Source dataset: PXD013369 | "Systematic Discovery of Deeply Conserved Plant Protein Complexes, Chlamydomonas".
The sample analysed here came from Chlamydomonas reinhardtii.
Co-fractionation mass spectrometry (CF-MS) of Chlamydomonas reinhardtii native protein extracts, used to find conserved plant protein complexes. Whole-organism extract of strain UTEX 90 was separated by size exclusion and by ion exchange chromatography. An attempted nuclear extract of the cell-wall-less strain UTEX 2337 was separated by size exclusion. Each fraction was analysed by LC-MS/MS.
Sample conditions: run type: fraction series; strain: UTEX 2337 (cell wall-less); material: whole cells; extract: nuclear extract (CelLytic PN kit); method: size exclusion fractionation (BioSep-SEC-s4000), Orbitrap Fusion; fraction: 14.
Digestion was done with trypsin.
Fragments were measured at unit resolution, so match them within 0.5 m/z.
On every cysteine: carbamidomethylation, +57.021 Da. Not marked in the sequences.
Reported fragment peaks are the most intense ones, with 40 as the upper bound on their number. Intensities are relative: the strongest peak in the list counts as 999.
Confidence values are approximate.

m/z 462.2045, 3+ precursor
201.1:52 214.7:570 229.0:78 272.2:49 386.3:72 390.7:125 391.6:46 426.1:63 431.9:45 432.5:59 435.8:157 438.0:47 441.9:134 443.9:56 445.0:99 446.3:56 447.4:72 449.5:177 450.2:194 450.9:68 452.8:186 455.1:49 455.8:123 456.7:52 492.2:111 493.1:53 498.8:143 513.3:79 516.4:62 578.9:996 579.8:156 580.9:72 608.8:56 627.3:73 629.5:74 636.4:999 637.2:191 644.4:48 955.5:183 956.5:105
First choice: IDCSECKPGYR
Reliability: 0.99
Chemical formula: C56H89N17O20S2
Precursor error: +0.4 ppm
Intensity explained: 47%
Protein match: EGF-like domain-containing protein (CHLRE_12g489300v5, A0A2K3D287)
Location: 45-55
Organism: Chlamydomonas reinhardtii
Measured neutral mass: 1383.592 Da
Peak identities: y10 2+ = 636.4 | y9 2+ = 578.9 | y8 2+ = 498.8 | y6 2+ = 390.7 | y4 = 492.2 | b2 = 229.0 | y10-H2O 2+ = 627.3 | y9 3+ = 386.3 | b7 2+ = 447.4 | y7-H2O 2+ = 446.3 | a2 = 201.1 | y7 2+ = 455.1